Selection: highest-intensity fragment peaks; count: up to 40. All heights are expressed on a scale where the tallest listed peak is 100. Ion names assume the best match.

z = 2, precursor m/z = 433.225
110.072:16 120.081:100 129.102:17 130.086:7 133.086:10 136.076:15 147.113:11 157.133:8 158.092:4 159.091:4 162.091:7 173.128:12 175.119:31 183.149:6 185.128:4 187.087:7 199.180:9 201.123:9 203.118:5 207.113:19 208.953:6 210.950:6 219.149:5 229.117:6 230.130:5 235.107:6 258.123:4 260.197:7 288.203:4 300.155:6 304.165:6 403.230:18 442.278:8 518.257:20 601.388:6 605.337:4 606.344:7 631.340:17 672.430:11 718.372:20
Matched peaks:
120.08 → immonium F
158.09 → y1-NH3
173.13 → int(SI-CO)
175.12 → y1
201.12 → int(SI)
207.11 → a2
229.12 → int(ID)
235.11 → b2
403.23 → y3
518.26 → y4
631.34 → y5
718.37 → y6
What it could be: {"FSIDLDR": "99%"}
Modified residues: none | Formula: C38H60N10O13 | Observed mass: 864.435 Da | Order not shown by the fragments: L5-D6

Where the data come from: Source species: Drosophila melanogaster. The proteins were cleaved with trypsin. MS/MS on Q Exactive, fragmentation by HCD.